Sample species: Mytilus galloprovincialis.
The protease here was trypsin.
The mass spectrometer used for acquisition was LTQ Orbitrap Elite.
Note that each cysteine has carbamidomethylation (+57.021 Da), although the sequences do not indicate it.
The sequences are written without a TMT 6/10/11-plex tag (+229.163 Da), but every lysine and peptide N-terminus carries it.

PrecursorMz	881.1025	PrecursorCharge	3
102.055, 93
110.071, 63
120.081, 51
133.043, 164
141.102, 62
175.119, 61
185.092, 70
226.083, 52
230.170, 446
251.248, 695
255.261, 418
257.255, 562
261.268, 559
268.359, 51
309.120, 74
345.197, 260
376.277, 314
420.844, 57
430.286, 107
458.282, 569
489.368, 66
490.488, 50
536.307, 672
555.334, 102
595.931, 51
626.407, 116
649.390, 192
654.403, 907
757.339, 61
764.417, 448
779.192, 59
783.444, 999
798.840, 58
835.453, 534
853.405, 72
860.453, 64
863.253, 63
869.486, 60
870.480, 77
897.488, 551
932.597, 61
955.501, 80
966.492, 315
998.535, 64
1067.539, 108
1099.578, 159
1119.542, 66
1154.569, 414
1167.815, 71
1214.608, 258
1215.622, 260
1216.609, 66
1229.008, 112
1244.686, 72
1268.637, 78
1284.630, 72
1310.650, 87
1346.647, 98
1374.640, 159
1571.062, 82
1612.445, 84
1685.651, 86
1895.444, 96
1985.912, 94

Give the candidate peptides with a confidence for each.
DLPVENTTDCLSTMADICK [99%]

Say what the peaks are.
376.28: y1 +K
536.31: y2 +C
649.39: y3 +I
764.42: y4 +D
835.45: y5 +A
966.49: y6 +M
1067.54: y7 +T
1154.57: y8 +S
345.20: b1 +D
458.28: b2 +L
555.33: b3 +P
654.40: b4 +V
783.44: b5 +E
897.49: b6 +N
998.54: b7 +T
1099.58: b8 +T
1214.61: b9 +D
1374.64: b10 +C
430.29: a2
626.41: a4
869.49: a6
1346.65: a10
102.06: immonium E
133.04: immonium C(cam)
230.17: whole tag